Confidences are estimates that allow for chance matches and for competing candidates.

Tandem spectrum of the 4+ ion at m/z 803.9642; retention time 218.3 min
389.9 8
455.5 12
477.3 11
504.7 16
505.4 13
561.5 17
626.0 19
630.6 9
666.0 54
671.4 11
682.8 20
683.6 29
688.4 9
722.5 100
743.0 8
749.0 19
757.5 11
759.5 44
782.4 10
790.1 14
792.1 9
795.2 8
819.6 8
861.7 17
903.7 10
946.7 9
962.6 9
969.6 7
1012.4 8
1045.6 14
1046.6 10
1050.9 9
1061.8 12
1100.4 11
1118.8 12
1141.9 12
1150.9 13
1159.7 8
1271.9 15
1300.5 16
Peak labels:
477.3: y2+ +TK(tmt)
671.4: y4+ +GH
749.0: y19+++
819.6: y21+++ +PD
962.6: y24+++ +WEI
757.5: b4+
969.6: b6+ +PD
1050.9: b17++
1100.4: b18++ +V
1150.9: b19++ +T
1271.9: b21++ +LE
1300.5: b22++ +G
946.7: b24+++ +HT
782.4: y5-H2O+
Best hit: (tmt)-VWEIPDGGLVLPLREPVVTLEGHTK(tmt)
Certainty: highly likely
Molecular formula: C143[13C]8H244N34[15N]2O40 | Calculated monoisotopic mass: 3211.8375 Da | Explained intensity: 24% | Bond coverage: 10 of 24 | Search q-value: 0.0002 | Measured neutral mass: 3211.828 Da | Order not shown by the fragments: W2-I4, P5-D6, G7-V17, L20-E21

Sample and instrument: Species of origin: Rattus norvegicus. Sample conditions: strain: Han Wistar (RjHan:WI); time: 12 weeks on diet; diet: CDAA and CSAA animals mixed in one TMT plex. The digesting enzyme was trypsin. Acquired on Orbitrap Fusion Lumos with CID. Low-resolution MS/MS; allow 0.5 m/z on fragment masses.